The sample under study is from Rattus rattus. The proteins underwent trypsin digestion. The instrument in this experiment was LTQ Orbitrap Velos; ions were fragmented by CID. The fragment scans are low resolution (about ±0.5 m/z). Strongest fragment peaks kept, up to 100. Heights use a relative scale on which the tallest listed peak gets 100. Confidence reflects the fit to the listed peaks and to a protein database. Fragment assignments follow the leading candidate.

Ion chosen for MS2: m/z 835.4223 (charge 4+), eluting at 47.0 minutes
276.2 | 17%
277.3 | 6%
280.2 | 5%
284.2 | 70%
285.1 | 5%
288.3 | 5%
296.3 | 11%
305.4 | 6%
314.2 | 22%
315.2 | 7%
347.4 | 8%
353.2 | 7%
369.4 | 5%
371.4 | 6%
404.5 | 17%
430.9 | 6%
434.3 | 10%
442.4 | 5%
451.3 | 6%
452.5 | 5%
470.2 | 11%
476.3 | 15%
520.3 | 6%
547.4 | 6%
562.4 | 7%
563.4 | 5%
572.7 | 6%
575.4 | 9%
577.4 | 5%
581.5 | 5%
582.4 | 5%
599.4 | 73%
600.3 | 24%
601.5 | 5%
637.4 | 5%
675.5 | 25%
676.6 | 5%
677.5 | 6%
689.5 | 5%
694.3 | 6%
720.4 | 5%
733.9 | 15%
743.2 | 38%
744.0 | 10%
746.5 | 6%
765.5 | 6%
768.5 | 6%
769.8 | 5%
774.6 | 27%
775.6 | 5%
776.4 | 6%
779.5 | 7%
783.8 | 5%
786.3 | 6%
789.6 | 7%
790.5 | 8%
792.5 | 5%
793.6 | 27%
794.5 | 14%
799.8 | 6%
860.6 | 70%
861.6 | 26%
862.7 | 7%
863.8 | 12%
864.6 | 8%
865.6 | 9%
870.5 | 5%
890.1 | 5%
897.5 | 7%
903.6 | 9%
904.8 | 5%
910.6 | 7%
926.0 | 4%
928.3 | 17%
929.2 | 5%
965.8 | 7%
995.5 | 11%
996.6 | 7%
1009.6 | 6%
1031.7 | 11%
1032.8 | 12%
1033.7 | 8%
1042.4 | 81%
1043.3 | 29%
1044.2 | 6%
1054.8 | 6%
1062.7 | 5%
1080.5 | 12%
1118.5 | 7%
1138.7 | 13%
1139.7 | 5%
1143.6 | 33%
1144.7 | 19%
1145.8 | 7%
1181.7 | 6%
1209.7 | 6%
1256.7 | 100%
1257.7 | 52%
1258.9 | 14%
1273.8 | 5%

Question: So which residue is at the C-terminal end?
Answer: R (arginine).

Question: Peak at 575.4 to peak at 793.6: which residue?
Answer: Delta = 218.2; match: tryptophan (W) with dioxidation (residue mass 218.1).

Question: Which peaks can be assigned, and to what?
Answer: 276.2 is y2 +TR, 347.4 is y3 +A, 476.3 is y4 +E, 575.4 is y5 +V, 793.6 is y6 +W(diox), 1080.5 is y9 +DTA, 743.2 is y13(2+), 1042.4 is y19(2+), 434.3 is b1 +(itraq8)-E, 547.4 is b2 +L, 675.5 is b3 +Q, 789.6 is b4 +N, 860.6 is b5 +A, 1143.6 is b8 +PDA, 1256.7 is b9 +I, 863.8 is b14(2+), 928.3 is b15(2+) +E, 776.4 is y6-NH3, 676.6 is b3 M+1, 794.5 is y6 M+1, 861.6 is b5 M+1, 1144.7 is b8 M+1, 1257.7 is b9 M+1

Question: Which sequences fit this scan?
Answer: {"(itraq8)-ELQNAPDAIPESGVEPPPLDTAW(diox)VEATR": 0.90}